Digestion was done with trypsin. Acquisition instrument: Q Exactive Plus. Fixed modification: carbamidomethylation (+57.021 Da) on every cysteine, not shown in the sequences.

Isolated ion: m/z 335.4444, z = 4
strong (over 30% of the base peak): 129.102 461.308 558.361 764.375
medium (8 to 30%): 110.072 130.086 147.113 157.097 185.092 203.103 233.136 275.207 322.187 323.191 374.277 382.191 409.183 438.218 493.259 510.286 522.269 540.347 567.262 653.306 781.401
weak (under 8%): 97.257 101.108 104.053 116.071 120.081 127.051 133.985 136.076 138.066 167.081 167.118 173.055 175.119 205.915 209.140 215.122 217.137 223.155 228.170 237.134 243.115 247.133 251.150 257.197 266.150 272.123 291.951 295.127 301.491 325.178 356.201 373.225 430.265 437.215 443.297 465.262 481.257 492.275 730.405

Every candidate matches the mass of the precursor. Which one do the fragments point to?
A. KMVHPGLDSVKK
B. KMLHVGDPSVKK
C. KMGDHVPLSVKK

Answer: B
Counting the matched b and y ions gives 4 for A, 9 for B and 4 for C.

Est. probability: 0.99
Peaks accounted for: {"a1": 101.108, "immonium M": 104.053, "immonium H": 110.072, "y1-H2O": 129.102, "y1-NH3": 130.086, "y1": 147.113, "int. VG": 157.097, "int. PS-H2O": 167.081, "int. GD": 173.055, "int. PS": 185.092, "int. HV-CO": 209.140, "int. LH-CO": 223.155, "int. VK": 228.170, "int. HV": 237.134, "b2-NH3": 243.115, "b4-NH3++": 247.133, "int. LH": 251.150, "y2-H2O": 257.197, "int. VGD": 272.123, "y2": 275.207, "b6-NH3++": 325.178, "b3-NH3": 356.201, "b3": 373.225, "y3": 374.277, "int. MLH": 382.191, "int. HVGD": 409.183, "y4-H2O": 443.297, "y4": 461.308, "int. MLHV": 481.257, "b4-H2O": 492.275, "b4-NH3": 493.259, "b4": 510.286, "y5-H2O": 540.347, "y5": 558.361, "y7": 730.405, "b7-NH3": 764.375, "b7": 781.401}